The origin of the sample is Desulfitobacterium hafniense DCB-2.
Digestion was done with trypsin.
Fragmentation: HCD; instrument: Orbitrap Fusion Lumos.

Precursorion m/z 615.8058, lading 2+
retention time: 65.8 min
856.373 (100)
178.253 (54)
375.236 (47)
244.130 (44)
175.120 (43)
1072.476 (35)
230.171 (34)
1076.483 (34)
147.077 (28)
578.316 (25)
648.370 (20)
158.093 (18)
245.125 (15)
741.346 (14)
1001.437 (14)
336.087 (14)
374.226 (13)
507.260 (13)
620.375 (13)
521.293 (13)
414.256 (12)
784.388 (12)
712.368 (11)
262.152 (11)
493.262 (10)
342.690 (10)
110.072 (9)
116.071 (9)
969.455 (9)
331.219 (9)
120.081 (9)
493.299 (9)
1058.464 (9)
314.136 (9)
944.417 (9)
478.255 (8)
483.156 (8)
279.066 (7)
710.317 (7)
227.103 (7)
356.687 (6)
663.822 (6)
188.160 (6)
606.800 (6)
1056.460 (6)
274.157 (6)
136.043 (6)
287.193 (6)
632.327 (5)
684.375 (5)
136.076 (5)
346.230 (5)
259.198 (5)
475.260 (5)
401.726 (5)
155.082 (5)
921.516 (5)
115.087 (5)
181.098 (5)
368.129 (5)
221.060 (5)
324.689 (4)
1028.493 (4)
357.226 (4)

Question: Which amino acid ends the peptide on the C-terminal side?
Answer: R = arginine.

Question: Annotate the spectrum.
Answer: {"immonium F": 120.08, "y_1-NH3": 158.09, "y_1": 175.12, "internal GM(diox)": 221.06, "whole tag": 230.17, "y_2-NH3": 245.13, "a_1": 259.20, "y_2": 262.15, "internal M(diox)D": 279.07, "b_1": 287.19, "internal GM(diox)D": 336.09, "a_2": 346.23, "y_3-H2O": 357.23, "internal FGM(diox)": 368.13, "b_2": 374.23, "y_3": 375.24, "internal FGM(diox)D": 483.16, "a_3": 493.30, "b_3": 521.29, "b_4": 578.32, "p-H2O^2": 606.80, "y_6": 710.32, "b_5": 741.35, "b_6": 856.37, "y_8": 944.42, "b_7": 969.46}

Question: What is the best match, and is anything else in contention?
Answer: (tmt)-GSFGM(diox)DISR 90%

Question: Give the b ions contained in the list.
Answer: b1, b2, b3, b4, b5, b6 and b7.

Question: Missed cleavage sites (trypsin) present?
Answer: Missed sites: 0.